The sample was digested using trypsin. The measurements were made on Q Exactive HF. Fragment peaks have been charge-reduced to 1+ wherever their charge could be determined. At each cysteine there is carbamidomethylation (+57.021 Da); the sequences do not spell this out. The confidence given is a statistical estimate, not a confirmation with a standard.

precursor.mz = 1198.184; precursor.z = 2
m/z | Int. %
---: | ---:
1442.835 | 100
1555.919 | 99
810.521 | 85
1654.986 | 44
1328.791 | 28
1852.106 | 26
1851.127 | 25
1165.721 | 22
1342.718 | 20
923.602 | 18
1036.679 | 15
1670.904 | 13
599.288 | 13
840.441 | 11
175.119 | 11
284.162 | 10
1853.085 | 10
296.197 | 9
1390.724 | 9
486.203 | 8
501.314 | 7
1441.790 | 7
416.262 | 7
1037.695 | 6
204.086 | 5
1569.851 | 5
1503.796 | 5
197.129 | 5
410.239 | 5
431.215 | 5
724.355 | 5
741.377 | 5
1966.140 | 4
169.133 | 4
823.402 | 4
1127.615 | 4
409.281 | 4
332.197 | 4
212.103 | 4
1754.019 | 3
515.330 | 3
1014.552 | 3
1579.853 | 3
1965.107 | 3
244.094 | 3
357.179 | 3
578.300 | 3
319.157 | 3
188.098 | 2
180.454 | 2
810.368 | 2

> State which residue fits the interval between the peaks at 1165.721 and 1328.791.
Spacing 163.070 -> tyrosine (Y), residue mass 163.063.

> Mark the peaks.
internal-PV-CO at 169.133, y(1) at 175.119, internal-PV at 197.129, internal-NP at 212.103, internal-EN at 244.094, b(3)-H2O at 284.162, internal-PVV at 296.197, internal-IEN at 357.179, internal-PVVI at 409.281, internal-NPVV at 410.239, b(4) at 431.215, y(4) at 501.314, b(7)-NH3 at 724.355, b(7) at 741.377, y(7) at 810.521, b(8) at 840.441, y(8) at 923.602, y(9) at 1036.679, y(10) at 1165.721, y(11) at 1328.791, y(12) at 1442.835, y(13) at 1555.919, y(14) at 1654.986, y(16) at 1851.127

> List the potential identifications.
- STIENPVVINYELLPLVNLVR (confidence 0.99)

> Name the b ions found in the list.
b4, b7 and b8.